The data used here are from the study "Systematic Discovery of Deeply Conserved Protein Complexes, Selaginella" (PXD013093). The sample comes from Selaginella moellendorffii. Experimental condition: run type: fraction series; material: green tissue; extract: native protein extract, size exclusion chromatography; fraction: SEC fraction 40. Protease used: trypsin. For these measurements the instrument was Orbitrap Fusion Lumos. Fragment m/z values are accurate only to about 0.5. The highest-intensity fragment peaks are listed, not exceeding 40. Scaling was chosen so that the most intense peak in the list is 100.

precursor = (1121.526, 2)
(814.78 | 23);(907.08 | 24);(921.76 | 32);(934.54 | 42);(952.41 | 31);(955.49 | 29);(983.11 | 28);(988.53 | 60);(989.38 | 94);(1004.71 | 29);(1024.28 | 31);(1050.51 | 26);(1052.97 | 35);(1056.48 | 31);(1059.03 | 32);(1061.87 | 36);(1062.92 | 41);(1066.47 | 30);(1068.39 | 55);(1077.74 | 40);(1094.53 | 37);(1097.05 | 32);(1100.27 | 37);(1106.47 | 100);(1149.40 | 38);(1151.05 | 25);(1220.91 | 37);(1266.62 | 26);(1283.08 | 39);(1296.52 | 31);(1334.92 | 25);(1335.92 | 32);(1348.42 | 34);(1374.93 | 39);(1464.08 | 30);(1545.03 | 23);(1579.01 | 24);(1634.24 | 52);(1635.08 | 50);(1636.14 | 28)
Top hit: SM[Oxidation]NFIGLEDASGNTAANSLWK, probability 0.90
Modifications: oxidation on M2
Formula: C96H148N26O34S
Matched intensity: 17%
Bonds covered: 5 of 20
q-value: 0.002
Protein's organism: Selaginella moellendorffii
Neutral mass: 2241.037 Da
Order taken from the database: S1-I5, G6-L7, D9-S11, N13-K21
Fragment annotation:
y9: 1004.71
y10: 1061.87
y13: 1334.92
y14: 1464.08
b16-NH3: 1579.01
y16: 1634.24
y16 iso1: 1635.08